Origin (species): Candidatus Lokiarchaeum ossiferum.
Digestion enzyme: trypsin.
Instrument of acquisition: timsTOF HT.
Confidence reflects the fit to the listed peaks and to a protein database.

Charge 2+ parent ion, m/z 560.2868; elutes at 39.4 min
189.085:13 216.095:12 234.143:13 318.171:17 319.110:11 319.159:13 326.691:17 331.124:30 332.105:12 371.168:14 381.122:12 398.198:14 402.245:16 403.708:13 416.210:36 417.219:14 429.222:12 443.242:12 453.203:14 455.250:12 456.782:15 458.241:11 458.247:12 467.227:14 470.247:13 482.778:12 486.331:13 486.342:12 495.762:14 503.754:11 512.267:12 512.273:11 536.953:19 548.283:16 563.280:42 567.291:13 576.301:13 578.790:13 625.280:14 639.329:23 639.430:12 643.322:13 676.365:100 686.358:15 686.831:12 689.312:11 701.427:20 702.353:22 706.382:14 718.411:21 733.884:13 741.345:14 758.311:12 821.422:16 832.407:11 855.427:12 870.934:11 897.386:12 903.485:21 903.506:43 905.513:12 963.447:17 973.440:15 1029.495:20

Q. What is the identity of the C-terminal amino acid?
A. K, lysine.

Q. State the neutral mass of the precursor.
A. A neutral mass of 1118.559 Da follows from (m/z − 1.00728) × 2.

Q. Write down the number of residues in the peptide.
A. Length: 10 residues.

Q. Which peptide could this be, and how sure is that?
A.
1. TDNILFGPDK: confident

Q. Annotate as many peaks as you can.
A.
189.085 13 a2
216.095 12 none
234.143 13 none
318.171 17 none
319.110 11 none
319.159 13 none
326.691 17 none
331.124 30 b3
332.105 12 none
371.168 14 none
381.122 12 none
398.198 14 y4-H2O
402.245 16 none
403.708 13 none
416.210 36 y4
417.219 14 none
429.222 12 none
443.242 12 y8-H2O++
453.203 14 none
455.250 12 none
456.782 15 none
458.241 11 none
458.247 12 none
467.227 14 none
470.247 13 none
482.778 12 none
486.331 13 none
486.342 12 none
495.762 14 none
503.754 11 none
512.267 12 none
512.273 11 none
536.953 19 none
548.283 16 none
563.280 42 y5
567.291 13 none
576.301 13 none
578.790 13 none
625.280 14 none
639.329 23 none
639.430 12 none
643.322 13 none
676.365 100 y6
686.358 15 b6-H2O
686.831 12 none
689.312 11 none
701.427 20 none
702.353 22 none
706.382 14 none
718.411 21 none
733.884 13 none
741.345 14 none
758.311 12 none
821.422 16 none
832.407 11 none
855.427 12 none
870.934 11 none
897.386 12 none
903.485 21 y8
903.506 43 none
905.513 12 none
963.447 17 none
973.440 15 none
1029.495 20 none

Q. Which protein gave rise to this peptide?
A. Quinolinate synthase (NEF87_000739, A0ABY6HLR3), residues 143 to 152.